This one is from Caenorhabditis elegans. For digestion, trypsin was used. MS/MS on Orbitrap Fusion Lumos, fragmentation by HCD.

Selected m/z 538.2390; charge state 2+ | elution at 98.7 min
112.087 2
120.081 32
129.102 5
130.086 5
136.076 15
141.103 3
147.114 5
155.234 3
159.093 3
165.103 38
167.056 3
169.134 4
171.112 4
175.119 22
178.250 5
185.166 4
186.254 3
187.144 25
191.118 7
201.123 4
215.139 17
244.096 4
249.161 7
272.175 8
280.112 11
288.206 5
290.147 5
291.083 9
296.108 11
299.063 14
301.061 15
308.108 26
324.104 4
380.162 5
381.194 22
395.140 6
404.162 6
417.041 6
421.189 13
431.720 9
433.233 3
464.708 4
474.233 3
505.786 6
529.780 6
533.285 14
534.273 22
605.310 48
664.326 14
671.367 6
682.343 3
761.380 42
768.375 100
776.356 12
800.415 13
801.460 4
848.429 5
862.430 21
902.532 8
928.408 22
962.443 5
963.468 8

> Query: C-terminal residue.
R = arginine.

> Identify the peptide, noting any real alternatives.
FC[+57.0215]YAIMDR
Match confidence: 0.99
Alternative assignments: nothing close

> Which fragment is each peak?
112.087 Imm-R-NH3; 120.081 Imm-F; 136.076 Imm-Y; 175.119 y1; 280.112 a2; 290.147 y2; 296.108 internal C[+57.0215]Y-CO; 308.108 b2; 324.104 internal C[+57.0215]Y; 395.140 internal C[+57.0215]YA; 404.162 y3-NH3; 421.189 y3; 464.708 y7++; 534.273 y4; 605.310 y5; 768.375 y6; 928.408 y7

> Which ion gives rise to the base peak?
At m/z 768.375: y6, corresponding to the last 6 residues (YAIMDR), charge 1+.

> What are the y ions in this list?
y1, y2, y3, y4, y5, y6 and y7.

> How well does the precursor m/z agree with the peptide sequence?
The calculated m/z equals 538.2386; accordingly, the error equals +0.7 ppm.